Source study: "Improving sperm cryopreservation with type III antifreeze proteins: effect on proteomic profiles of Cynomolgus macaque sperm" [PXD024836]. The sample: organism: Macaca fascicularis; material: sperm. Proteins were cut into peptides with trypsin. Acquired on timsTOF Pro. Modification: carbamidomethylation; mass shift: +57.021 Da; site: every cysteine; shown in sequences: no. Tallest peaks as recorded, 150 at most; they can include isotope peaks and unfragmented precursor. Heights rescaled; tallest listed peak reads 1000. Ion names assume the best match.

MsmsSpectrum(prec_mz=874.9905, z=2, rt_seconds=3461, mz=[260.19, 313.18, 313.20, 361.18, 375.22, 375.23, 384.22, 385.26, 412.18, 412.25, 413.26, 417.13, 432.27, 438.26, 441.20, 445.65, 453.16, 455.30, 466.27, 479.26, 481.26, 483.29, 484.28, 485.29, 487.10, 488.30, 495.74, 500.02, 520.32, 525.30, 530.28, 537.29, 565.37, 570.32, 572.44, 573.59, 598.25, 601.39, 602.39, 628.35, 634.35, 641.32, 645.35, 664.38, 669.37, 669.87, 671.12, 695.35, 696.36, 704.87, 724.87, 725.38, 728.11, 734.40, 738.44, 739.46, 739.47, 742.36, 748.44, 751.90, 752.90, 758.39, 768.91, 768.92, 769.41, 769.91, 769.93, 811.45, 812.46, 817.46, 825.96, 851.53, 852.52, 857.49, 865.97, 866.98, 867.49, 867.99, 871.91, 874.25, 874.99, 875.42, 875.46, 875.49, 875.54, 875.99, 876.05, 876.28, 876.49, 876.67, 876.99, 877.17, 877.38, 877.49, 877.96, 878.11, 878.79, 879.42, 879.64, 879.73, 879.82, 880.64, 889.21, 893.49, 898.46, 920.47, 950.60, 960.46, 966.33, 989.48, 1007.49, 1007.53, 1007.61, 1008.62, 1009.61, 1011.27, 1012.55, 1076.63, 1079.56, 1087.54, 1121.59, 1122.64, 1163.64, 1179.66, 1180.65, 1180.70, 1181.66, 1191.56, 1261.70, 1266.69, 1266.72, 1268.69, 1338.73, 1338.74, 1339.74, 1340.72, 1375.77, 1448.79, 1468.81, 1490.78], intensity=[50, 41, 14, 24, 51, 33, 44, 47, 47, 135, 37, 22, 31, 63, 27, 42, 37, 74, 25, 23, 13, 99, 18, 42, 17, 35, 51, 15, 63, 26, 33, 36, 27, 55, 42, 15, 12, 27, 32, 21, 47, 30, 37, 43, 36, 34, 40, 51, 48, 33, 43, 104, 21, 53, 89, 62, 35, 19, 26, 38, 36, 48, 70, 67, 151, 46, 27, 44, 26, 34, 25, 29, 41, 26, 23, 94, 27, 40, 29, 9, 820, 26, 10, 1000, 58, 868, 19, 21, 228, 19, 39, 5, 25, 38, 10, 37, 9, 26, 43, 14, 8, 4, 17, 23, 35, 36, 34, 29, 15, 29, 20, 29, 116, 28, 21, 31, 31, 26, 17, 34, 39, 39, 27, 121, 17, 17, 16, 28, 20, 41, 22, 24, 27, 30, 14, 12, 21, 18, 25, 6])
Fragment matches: 260.19 (y2+) | 313.18 (LAQ internal) | 375.22 (y3+) | 384.22 (LAQA internal) | 412.25 (b4+) | 455.30 (a5+) | 466.27 (b5-NH3+) | 479.26 (HLLD internal) | 483.29 (b5+) | 488.30 (y4+) | 570.32 (b6+) | 601.39 (y5+) | 669.37 (y13++) | 669.87 (y13++ M+1) | 724.87 (y14-NH3++) | 738.44 (y6+) | 742.36 (b8+) | 768.92 (y15++) | 851.53 (y7+) | 865.97 (precursor-H2O++) | 874.99 (precursor++) | 875.49 (precursor++ M+1) | 875.99 (precursor++ M+2) | 876.49 (precursor++ M+3) | 898.46 (b10+) | 950.60 (y8+) | 1007.61 (y9+) | 1122.64 (y10+) | 1179.66 (y11+) | 1261.70 (b13+) | 1266.72 (y12+) | 1448.79 (y14-NH3+)
Match: VLAQASGN[+0.9840]GVIHLLDLK [0.99]
Modifications: deamidation on N8 | Calculated mass: 1747.9832 Da | Precursor mass error: -9.6 ppm | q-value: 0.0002 | Neutral mass: 1747.966 Da